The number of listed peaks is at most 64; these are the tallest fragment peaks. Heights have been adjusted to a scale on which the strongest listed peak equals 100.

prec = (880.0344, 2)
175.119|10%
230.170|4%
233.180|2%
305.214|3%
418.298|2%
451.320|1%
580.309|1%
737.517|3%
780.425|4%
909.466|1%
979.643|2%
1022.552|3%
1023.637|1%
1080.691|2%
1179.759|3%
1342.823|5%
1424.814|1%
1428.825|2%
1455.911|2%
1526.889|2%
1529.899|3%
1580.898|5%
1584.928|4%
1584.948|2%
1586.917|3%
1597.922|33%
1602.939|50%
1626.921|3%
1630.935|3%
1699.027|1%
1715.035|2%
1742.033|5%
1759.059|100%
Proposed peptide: (tmtpro)-K(tmtpro)LETVYLER [fairly confident]
Error: +0.3 ppm
Bond coverage: 8 of 8
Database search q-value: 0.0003
Protein: Protein phosphatase 1 regulatory subunit 7 (PPP1R7, A0A9F2QUS1)
Location: 426-434
Observed mass: 1758.054 Da
Residues whose order the peaks leave open: none
Matched peaks:
175.119 y1
305.214 cleaved tag
580.309 y4
737.517 b1
780.425 y6
909.466 y7
979.643 b3
1022.552 y8
1080.691 b4
1179.759 b5
1342.823 b6
1455.911 b7
1584.948 b8
1759.059 precursor

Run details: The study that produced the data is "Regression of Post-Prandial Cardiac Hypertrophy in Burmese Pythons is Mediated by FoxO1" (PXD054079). The sample is from Python bivittatus. Sample details: material: heart ventricle tissue; mixed: pooled feeding timepoints (TMT multiplex). Proteolytic enzyme: trypsin. The instrument was Q Exactive HF-X. The peak lists were processed by MaxQuant, which moves fragments of known charge to their 1+ m/z.